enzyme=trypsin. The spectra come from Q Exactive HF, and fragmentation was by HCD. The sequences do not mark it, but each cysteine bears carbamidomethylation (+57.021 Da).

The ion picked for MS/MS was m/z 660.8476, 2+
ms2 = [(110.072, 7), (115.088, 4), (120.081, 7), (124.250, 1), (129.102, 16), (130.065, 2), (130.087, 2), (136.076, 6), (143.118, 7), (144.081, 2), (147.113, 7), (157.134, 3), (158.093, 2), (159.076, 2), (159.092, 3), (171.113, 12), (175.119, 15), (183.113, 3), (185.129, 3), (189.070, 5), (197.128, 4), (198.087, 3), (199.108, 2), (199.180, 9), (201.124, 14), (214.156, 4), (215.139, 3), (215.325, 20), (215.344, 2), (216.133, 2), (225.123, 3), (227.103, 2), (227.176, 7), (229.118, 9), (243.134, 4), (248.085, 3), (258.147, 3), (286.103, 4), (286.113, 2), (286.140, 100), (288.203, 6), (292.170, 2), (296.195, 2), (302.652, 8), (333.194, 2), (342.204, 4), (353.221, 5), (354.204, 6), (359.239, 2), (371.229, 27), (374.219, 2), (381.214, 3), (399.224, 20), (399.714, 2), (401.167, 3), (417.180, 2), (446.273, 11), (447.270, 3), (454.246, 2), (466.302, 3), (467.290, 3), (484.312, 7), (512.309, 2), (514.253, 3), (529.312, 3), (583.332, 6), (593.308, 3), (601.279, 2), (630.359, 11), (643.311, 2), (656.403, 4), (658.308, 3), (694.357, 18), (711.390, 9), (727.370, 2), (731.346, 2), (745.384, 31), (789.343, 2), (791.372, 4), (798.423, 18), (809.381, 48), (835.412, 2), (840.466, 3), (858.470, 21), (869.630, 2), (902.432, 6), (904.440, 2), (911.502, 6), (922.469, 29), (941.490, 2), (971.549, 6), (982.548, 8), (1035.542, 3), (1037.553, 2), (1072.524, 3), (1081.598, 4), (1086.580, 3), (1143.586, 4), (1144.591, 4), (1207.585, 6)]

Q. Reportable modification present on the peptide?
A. Yes. Modification entry: oxidation on M8.

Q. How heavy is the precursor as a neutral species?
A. Using (m/z − 1.00728) × 2, the mass is 1319.681 Da.

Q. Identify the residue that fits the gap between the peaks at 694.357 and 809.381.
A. The distance between the peaks is 115.024, which fits the residue mass of aspartate (D), 115.027.

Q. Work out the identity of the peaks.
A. 175.119 is y1+ +R, 288.203 is y2+ +L, 359.239 is y3+ +A, 446.273 is y4+ +S, 593.308 is y5+ +M[Oxidation], 694.357 is y6+ +T, 809.381 is y7+ +D, 922.469 is y8+ +L, 1035.542 is y9+ +L, 1207.585 is y11+ +GD, 171.113 is b2+ +LG, 286.140 is b3+ +D, 399.224 is b4+ +L, 512.309 is b5+ +L, 158.093 is y1-NH3+, 529.312 is y5-CH4SO+, 630.359 is y6-CH4SO+, 745.384 is y7-CH4SO+, 791.372 is y7-H2O+, 858.470 is y8-CH4SO+, 971.549 is y9-CH4SO+, 1086.580 is y10-CH4SO+, 381.214 is b4-H2O+, 143.118 is a2+, 258.147 is a3+, 371.229 is a4+, 484.312 is a5+, 157.134 is int AL-CO, 159.076 is int SA, 185.129 is int AL, 199.180 is int LL-CO, 201.124 is int DL-CO, 227.176 is int LL, 229.118 is int DL, 342.204 is int DLL

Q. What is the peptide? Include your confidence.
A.
1. LGDLLDTM[Oxidation]SALR (0.99)

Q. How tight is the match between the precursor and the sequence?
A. The calculated m/z equals 660.8450; accordingly, the error equals +3.9 ppm.

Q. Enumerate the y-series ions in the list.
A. y1, y2, y3, y4, y5, y6, y7, y8, y9 and y11.